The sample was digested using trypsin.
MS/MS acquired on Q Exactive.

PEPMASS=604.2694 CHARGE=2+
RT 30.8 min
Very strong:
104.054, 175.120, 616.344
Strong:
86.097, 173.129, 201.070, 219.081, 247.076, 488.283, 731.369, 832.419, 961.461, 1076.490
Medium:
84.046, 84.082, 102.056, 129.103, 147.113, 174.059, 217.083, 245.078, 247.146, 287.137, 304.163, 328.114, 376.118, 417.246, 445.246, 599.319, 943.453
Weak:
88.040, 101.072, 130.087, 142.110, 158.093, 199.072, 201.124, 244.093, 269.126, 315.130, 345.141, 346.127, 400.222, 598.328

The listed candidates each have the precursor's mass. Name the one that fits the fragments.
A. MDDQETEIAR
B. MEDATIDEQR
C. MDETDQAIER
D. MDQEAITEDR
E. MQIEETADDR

Candidate C. Count the b and y ions that match: 5 for A, 4 for B, 11 for C, 4 for D and 2 for E.

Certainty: firm, 99%
Interpreted peaks:
ion	m/z
imm M	104.054
y1	175.120
y5	616.344
b2	247.076
y7	832.419
y9	1076.490
y6	731.369
y8	961.461
imm L/I	86.097
a2	219.081
y4	488.283
y2	304.163
y5-NH3	599.319
y3	417.246
internal-DE	245.078
imm E	102.056
imm E-H2O	84.046
y8-H2O	943.453
internal-TD	217.083
y2-NH3	287.137
b3	376.118
internal-DET-H2O	328.114
internal-DQA	315.130
internal-DQ	244.093
internal-DET	346.127
imm Q	101.072
internal-TDQ	345.141
y5-H2O	598.328
y1-NH3	158.093
internal-TD-H2O	199.072
y3-NH3	400.222
imm D	88.040